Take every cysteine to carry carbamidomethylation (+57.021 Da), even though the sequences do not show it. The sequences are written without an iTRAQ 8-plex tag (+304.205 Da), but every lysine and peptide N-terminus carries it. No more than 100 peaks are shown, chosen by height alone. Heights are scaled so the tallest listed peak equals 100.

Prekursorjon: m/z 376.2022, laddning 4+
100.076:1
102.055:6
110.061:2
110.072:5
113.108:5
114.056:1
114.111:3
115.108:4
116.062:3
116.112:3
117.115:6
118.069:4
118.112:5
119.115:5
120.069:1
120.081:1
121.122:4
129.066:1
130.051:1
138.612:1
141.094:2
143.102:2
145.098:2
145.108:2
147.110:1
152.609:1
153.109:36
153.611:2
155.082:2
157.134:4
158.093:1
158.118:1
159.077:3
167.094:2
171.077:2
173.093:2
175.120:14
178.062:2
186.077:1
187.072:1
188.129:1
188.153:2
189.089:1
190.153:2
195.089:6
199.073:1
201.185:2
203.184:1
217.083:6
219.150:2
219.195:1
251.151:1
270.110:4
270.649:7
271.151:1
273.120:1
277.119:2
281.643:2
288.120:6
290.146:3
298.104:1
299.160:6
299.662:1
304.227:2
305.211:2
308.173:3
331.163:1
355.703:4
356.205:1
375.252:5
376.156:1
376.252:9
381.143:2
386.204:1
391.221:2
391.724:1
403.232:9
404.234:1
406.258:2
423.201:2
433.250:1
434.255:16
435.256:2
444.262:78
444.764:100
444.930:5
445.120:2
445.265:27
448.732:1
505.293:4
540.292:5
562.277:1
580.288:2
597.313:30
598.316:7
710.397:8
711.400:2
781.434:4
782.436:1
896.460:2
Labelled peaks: 175.120 = y1; 290.146 = y2; 403.232 = y3; 540.292 = y4; 270.649 = y4²⁺; 597.313 = y5; 299.160 = y5²⁺; 710.397 = y6; 355.703 = y6²⁺; 781.434 = y7; 391.221 = y7²⁺; 896.460 = y8; 448.732 = y8²⁺; 434.255 = b1; 505.293 = b2; 158.093 = y1-NH3; 273.120 = y2-NH3; 386.204 = y3-NH3; 580.288 = y5-NH3; 406.258 = a1; 270.110 = internal ATD-H2O; 288.120 = internal ATD; 308.173 = internal IGH; 423.201 = internal GHLD; 102.055 = imm. E; 110.072 = imm. H; 305.211 = tag ion; 113.108 = tag reporter; 114.111 = tag reporter; 115.108 = tag reporter; 116.112 = tag reporter; 117.115 = tag reporter; 118.112 = tag reporter; 119.115 = tag reporter; 121.122 = tag reporter; 271.151 = y4²⁺ iso1; 299.662 = y5²⁺ iso1; 356.205 = y6²⁺ iso1; 391.724 = y7²⁺ iso1; 404.234 = y3 iso1; 435.256 = b1 iso1; 598.316 = y5 iso1; 711.400 = y6 iso1; 782.436 = y7 iso1
Top candidate: EATDAIGHLDR (secure, 99%)
Elemental formula: C56[13C]7H104N19[15N]O22
Calculated monoisotopic mass: 1500.7839 Da
Intensity explained: 37%
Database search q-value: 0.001
Protein: Interleukin enhancer-binding factor 3 (Ilf3, Q9JIL3)
Neutral mass: 1500.780 Da
Order taken from the database: none

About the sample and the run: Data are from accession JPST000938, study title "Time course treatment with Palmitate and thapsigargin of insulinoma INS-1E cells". The sample is from Rattus rattus. Conditions of this sample: material: INS-1E insulinoma cells; strain: INS-1E. Proteins were subjected to digestion with trypsin. For these measurements the instrument was LTQ Orbitrap Velos and fragmentation was done by HCD.